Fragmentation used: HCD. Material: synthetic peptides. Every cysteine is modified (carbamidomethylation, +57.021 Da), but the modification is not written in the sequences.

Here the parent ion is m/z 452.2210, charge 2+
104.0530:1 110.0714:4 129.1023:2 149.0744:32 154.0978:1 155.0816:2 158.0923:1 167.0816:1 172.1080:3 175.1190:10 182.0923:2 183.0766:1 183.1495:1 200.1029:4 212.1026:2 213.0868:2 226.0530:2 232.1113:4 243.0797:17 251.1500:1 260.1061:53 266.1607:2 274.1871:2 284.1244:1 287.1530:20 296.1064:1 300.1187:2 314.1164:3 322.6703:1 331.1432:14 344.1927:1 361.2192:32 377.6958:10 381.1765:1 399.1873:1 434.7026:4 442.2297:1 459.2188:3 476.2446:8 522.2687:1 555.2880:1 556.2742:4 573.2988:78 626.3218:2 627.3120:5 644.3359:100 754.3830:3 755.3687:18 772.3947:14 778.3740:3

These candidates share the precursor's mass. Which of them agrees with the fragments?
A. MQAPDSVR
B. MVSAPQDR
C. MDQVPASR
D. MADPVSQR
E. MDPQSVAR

The answer is A. Count of matched b and y ions: 11 for A, 2 for B, 2 for C, 2 for D and 2 for E.

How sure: 99%
Interpreted peaks: {"104.0530": "imm. M", "158.0923": "y1-NH3+", "172.1080": "int(QA-CO)", "175.1190": "y1+", "200.1029": "int(QA)", "213.0868": "int(PD)", "232.1113": "a2+", "243.0797": "b2-NH3+", "260.1061": "b2+", "274.1871": "y2+", "284.1244": "int(APD)", "287.1530": "y5++", "300.1187": "int(PDS)", "314.1164": "b3-NH3+", "322.6703": "y6++", "331.1432": "b3+", "344.1927": "y3-NH3+", "361.2192": "y3+", "377.6958": "y7-H2O++", "399.1873": "int(PDSV)", "459.2188": "y4-NH3+", "476.2446": "y4+", "555.2880": "y5-H2O+", "556.2742": "y5-NH3+", "573.2988": "y5+", "626.3218": "y6-H2O+", "627.3120": "y6-NH3+", "644.3359": "y6+", "754.3830": "y7-H2O+", "755.3687": "y7-NH3+", "772.3947": "y7+"}